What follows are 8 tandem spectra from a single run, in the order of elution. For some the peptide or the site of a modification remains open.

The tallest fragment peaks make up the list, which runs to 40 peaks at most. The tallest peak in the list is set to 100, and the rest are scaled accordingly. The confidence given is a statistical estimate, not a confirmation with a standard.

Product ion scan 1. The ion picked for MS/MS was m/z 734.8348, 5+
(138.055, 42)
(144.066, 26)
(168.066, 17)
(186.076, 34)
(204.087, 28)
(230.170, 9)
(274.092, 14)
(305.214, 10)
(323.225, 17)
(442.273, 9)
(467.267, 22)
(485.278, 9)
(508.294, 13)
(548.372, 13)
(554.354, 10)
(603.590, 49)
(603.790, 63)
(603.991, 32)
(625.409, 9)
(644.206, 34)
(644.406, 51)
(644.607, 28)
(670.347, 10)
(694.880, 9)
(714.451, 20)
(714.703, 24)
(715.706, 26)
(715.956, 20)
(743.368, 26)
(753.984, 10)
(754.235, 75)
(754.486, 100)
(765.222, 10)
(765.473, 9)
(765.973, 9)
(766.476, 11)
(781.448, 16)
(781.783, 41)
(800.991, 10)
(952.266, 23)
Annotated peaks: no ion series assigned
Matches: unknown
Measured neutral mass: 3669.138 Da

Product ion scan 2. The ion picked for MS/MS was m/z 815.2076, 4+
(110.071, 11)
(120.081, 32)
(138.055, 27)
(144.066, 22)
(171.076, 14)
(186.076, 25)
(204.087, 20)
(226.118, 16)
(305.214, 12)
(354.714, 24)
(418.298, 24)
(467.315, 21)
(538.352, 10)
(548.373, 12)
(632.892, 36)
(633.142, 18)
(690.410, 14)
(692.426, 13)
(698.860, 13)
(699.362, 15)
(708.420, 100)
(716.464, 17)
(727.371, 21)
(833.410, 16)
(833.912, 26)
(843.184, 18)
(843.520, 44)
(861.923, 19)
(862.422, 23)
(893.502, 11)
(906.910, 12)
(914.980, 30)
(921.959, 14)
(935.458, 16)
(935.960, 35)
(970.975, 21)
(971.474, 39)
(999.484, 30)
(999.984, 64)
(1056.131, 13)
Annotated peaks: no ion series assigned
Matches: unidentified
Measured neutral mass: 3256.801 Da

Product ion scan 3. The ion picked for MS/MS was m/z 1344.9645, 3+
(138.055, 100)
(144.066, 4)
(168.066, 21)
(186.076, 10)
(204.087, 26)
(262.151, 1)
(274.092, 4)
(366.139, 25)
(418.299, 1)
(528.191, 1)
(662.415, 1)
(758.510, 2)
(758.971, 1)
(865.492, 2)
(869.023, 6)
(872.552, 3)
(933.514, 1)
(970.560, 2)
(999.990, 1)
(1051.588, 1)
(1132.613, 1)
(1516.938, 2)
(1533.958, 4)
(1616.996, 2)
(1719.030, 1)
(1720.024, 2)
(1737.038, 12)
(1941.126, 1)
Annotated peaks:
662.415 y3 +PNK(+304.21)
418.299 b1 +(+304.21)-L
758.510 b4 +LNI
872.552 b5 +N
138.055 HexNAc fragment
144.066 HexNAc fragment
168.066 HexNAc-2H2O
186.076 HexNAc-H2O
204.087 HexNAc
366.139 HexHexNAc
528.191 Hex2HexNAc
869.023 Y1++
970.560 Y2++
1051.588 Y3++
1132.613 Y4++
1533.958 Y0
1737.038 Y1
Matches: {"(+304.21)-LLNINPNK(+304.21) carrying about 2499 Da of N-glycan of unsettled composition": "90%"}
Measured neutral mass: 4031.872 Da

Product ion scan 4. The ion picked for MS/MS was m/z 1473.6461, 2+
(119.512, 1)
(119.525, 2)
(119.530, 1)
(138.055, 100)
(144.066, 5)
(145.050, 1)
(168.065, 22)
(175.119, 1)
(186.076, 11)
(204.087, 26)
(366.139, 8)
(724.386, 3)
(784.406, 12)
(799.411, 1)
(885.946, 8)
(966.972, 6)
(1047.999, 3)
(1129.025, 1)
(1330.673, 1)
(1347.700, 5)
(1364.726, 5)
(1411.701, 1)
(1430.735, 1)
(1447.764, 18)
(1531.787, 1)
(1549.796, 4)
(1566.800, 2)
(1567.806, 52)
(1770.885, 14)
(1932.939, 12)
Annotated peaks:
175.119 y1 +R
799.411 y7
724.386 y6-H2O
138.055 HexNAc fragment
144.066 HexNAc fragment
168.065 HexNAc-2H2O
186.076 HexNAc-H2O
204.087 HexNAc
366.139 HexHexNAc
784.406 Y1++
885.946 Y2++
966.972 Y3++
1047.999 Y4++
1129.025 Y5++
1364.726 Y0
1567.806 Y1
1770.885 Y2
1932.939 Y3
Matches: {"(+304.21)-FN(+1581.56)GSVSFFR": "90%"}
Error: +0.6 ppm | Intensity explained: 88% | Bonds covered: 2 of 8 | Measured neutral mass: 2945.278 Da | Order taken from the database: F1-N2, G3-F8

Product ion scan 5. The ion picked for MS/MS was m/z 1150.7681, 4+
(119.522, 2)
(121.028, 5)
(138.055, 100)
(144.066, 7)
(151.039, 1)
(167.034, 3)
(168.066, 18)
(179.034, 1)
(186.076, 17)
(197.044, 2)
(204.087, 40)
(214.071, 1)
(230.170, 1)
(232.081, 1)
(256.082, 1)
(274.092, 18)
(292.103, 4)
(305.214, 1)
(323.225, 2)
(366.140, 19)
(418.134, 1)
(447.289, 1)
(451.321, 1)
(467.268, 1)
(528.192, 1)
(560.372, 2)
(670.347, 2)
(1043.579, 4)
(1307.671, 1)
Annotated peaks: no ion series assigned
Matches: unassigned
Measured neutral mass: 4599.043 Da

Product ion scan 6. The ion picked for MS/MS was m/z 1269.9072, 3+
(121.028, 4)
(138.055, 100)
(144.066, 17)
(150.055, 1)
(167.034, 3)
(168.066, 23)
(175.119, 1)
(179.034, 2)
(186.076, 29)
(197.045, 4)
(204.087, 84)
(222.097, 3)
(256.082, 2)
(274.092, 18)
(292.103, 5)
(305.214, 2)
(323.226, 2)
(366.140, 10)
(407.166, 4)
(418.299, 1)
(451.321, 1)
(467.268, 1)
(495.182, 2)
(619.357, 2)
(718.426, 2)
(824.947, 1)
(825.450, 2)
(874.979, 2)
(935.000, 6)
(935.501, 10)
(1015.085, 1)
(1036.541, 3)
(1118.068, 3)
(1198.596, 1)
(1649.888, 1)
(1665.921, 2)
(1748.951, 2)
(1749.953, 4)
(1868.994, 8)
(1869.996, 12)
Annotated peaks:
175.119 y1 +R
619.357 y5
718.426 y6 +V
138.055 HexNAc fragment
144.066 HexNAc fragment
168.066 HexNAc-2H2O
186.076 HexNAc-H2O
204.087 HexNAc
274.092 NeuAc-H2O
292.103 NeuAc
366.140 HexHexNAc
935.000 Y1++
1036.541 Y2++
1198.596 Y4++
1665.921 Y0
1868.994 Y1
305.214 cleaved tag
935.501 Y1++ isotope
1869.996 Y1 isotope
Matches: {"(+304.21)-NASEIEVPFVTR with an N-glycan of about 2142 Da, composition not settled": "90%"}
Measured neutral mass: 3806.700 Da

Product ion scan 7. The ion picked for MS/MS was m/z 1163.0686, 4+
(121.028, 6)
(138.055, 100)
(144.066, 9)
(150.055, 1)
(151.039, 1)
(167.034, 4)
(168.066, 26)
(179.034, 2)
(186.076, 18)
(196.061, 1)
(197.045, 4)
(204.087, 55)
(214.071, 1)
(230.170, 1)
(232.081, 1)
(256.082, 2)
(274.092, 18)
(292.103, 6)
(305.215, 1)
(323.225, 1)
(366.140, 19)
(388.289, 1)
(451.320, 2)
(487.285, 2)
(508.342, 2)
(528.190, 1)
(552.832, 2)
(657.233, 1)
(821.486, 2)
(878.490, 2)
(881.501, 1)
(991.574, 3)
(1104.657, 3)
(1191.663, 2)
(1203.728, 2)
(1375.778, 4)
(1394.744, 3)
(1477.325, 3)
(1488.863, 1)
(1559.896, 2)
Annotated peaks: no ion series assigned
Matches: unassigned
Measured neutral mass: 4648.245 Da

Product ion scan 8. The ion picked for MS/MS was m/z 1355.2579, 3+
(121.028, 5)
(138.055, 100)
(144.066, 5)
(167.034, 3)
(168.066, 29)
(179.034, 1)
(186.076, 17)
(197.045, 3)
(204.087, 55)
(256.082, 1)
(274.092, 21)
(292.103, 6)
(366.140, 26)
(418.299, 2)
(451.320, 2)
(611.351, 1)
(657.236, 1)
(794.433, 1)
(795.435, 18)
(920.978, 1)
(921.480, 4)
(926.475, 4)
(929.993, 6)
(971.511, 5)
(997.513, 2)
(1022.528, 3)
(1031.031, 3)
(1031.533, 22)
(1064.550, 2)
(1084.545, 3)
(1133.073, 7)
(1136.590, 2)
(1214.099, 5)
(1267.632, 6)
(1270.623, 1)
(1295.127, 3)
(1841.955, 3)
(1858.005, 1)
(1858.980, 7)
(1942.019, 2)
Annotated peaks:
451.320 y1 +K(+304.21)
611.351 y2 +C(+57.02)
795.435 y4 +PS
926.475 y5 +M
997.513 y6 +A
1084.545 y7 +S
1270.623 y8 +W
418.299 b1 +(+304.21)-L
1064.550 b7
138.055 HexNAc fragment
144.066 HexNAc fragment
168.066 HexNAc-2H2O
186.076 HexNAc-H2O
204.087 HexNAc
274.092 NeuAc-H2O
292.103 NeuAc
366.140 HexHexNAc
657.236 HexHexNAcNeuAc
929.993 Y0++
1031.533 Y1++
1133.073 Y2++
1214.099 Y3++
1295.127 Y4++
1858.980 Y0
Matches: {"(+304.21)-LGN(+2204.77)WSAMPSC(+57.02)K(+304.21)": "90%"}
Error: +1.7 ppm | Intensity explained: 88% | Bonds covered: 8 of 10 | Measured neutral mass: 4062.752 Da | Order taken from the database: G2-N3, P8-S9

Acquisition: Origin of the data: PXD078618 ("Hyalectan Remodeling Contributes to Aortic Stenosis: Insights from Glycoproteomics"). Organism of origin: Homo sapiens. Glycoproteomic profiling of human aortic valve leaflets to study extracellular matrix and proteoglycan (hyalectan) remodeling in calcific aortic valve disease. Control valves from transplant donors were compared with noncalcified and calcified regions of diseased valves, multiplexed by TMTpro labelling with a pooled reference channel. Guanidine HCl extracts of valve leaflets; reduction, alkylation, trypsin/LysC digestion, C18 cleanup, TMTpro 16plex labelling, HILIC-Z glycopeptide enrichment into 16 fractions; nanoLC C18 on Orbitrap Ascend with HCD-alt-EThcD. Sample conditions: material: aortic valve leaflet; extract: guanidine HCl extract, glycopeptide enriched (HILIC-Z); multiplexed groups: control valve, noncalcified and calcified regions of diseased valve, pooled reference. Digestion of the proteins employed trypsin. Acquired on Orbitrap Ascend with HCD.